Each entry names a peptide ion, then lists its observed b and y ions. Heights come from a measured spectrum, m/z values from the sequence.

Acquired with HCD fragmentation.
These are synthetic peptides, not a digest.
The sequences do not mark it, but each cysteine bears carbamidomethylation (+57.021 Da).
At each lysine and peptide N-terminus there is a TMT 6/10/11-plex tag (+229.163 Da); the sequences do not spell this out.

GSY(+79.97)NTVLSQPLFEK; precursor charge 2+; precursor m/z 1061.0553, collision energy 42
287.192	35	b1
374.224	32	b2
376.276	100	y1
505.318	41	y2
617.253	12	b3
652.387	36	y3
731.296	35	b4
765.471	9	y4
832.344	35	b5
862.524	60	y5
931.412	25	b6
990.582	4	y6
1044.496	16	b7
1077.614	7	y7
1131.528	4	b8
1190.698	4	y8
1259.587	4	b9

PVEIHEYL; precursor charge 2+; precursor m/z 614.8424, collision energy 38
132.102	5	y1
295.165	6	y2
403.242	62	b5^2
426.291	8	b2
467.763	40	b6^2
549.295	5	b7^2
555.334	74	b3
561.267	3	y4
668.418	100	b4
805.477	8	b5
934.520	2	b6

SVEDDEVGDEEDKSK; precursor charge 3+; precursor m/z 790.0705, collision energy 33
317.202	20	b1
376.276	13	y1
410.786	100	y3^2
416.271	7	b2
463.308	15	y2
468.300	15	y4^2
532.821	21	y5^2
545.313	13	b3
597.343	66	y6^2
654.856	6	y7^2
660.340	36	b4
683.367	16	y8^2
732.901	19	y9^2
775.367	38	b5
797.422	26	y10^2
820.566	6	y3
854.936	16	y11^2
904.410	24	b6
912.449	13	y12^2
953.452	8	b13^2
976.970	8	y13^2
1003.478	13	b7
1026.505	4	y14^2
1175.526	33	b9
1193.678	4	y6
1365.726	4	y8
1548.639	16	b12

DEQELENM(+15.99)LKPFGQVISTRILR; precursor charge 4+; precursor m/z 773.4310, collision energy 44
175.119	78	y1
279.198	4	y4^2
288.203	9	y2
329.722	5	y5^2
345.197	44	b1
373.238	4	y6^2
401.287	12	y3
429.780	6	y7^2
474.240	42	b2
479.314	3	y8^2
543.343	5	y9^2
557.388	2	y4
571.854	5	y10^2
582.031	4	y13^3
602.298	51	b3
619.726	5	y14^3
645.388	7	y11^2
658.436	2	y5
693.914	35	y12^2
731.341	100	b4
745.468	7	y6
787.461	3	y18^3
844.425	36	b5
852.948	3	b10^2
858.552	6	y7
872.543	4	y13^2
929.085	2	y14^2
973.468	27	b6
1087.510	18	b7
1142.700	3	y10
1386.822	6	y12

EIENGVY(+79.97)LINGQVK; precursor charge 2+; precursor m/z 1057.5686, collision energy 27
359.213	40	b1
376.276	100	y1
472.297	42	b2
475.344	23	y2
601.339	47	b3
603.403	8	y3
660.424	30	y4
715.382	36	b4
772.404	18	b5
774.467	36	y5
871.472	31	b6
887.551	19	y6
1000.635	21	y7
1114.502	10	b7
1227.586	11	b8
1243.665	21	y8
1340.670	20	b9
1399.755	20	y10
1454.713	13	b10
1513.798	17	y11
1639.793	6	b12
1738.861	15	b13

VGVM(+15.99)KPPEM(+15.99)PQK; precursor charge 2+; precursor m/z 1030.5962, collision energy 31
329.239	27	b1
376.276	27	y1
386.260	11	b2
485.328	25	b3
601.387	61	y3
632.364	13	b4
656.889	7	b8^2
714.918	5	y8^2
730.406	4	b9^2
748.422	12	y4
788.436	7	y9^2
842.962	8	b11^2
866.481	17	y11^2
974.518	9	y6
989.622	100	b5
1071.571	85	y7
1086.675	5	b6
1312.770	17	b8
1428.828	4	y8
1459.805	9	b9
1684.917	4	b11

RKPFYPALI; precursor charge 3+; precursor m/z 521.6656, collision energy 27
132.102	40	y1
193.639	3	b1^2
245.186	28	y2
372.268	7	b2^2
413.276	6	y4
494.329	4	b4^2
575.860	19	b5^2
624.387	11	b6^2
659.905	100	b7^2
716.447	46	b8^2

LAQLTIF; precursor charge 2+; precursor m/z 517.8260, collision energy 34
166.086	30	y1
279.170	19	y2
343.254	9	b1
414.291	24	b2
542.350	100	b3
655.434	57	b4
756.482	87	b5
869.566	9	b6